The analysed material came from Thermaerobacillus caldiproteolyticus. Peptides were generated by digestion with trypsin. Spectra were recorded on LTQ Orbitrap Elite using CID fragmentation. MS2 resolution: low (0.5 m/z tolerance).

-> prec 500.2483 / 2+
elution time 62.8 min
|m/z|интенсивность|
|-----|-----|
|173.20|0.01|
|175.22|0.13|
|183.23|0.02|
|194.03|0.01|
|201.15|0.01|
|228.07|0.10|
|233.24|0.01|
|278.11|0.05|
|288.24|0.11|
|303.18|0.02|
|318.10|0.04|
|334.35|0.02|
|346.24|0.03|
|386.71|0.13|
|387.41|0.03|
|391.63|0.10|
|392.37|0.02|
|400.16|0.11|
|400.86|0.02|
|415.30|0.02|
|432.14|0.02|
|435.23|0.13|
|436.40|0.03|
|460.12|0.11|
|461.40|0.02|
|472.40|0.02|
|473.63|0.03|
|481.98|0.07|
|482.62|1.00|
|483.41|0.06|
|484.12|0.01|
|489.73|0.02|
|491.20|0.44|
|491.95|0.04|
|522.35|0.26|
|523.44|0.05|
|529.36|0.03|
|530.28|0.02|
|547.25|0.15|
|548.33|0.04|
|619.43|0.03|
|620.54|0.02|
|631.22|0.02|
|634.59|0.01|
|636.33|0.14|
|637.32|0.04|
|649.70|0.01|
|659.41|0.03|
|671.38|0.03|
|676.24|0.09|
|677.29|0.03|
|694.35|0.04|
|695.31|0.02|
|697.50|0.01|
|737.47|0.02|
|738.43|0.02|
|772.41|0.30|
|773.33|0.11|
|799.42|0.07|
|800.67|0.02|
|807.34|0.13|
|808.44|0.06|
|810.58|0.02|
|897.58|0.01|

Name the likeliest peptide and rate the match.
EAYNSFLR
Confidence: 0.99

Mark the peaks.
175.22 y1; 288.24 y2; 435.23 y3; 522.35 y4; 636.33 y5; 799.42 y6; 400.16 y6^2; 619.43 y5-17; 183.23 b2-18; 346.24 b3-18; 460.12 b4-18; 547.25 b5-18; 694.35 b6-18; 807.34 b7-18; 491.20 p-18^2; 436.40 y3 M+1; 523.44 y4 M+1; 637.32 y5 M+1

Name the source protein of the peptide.
Spore germination protein (HNR31_003768, A0A7V9ZAC4), residues 225 to 232.

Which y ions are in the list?
y1, y2, y3, y4, y5 and y6.